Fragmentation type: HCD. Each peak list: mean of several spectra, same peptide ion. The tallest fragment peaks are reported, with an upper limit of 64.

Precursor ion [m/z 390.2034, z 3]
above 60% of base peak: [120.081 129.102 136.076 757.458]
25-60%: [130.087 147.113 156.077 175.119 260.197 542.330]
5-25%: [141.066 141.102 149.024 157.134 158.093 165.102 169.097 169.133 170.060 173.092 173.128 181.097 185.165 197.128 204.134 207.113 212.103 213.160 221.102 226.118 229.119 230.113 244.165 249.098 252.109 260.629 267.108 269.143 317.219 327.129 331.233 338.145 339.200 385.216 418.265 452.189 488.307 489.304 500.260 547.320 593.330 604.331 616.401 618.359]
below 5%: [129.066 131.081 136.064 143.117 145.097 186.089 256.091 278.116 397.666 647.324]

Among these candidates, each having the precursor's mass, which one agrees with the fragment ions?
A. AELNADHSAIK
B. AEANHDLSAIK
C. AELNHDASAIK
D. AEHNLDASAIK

D
Matching b and y ions: 4 for A, 4 for B, 6 for C and 8 for D.

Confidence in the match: 99%
Annotated peaks: y1-H2O at 129.102, y1-NH3 at 130.087, y1 at 147.113, a2 at 173.092, y2 at 260.197, y3 at 331.233, b3 at 338.145, y4 at 418.265, b4 at 452.189, y5 at 489.304, y6 at 604.331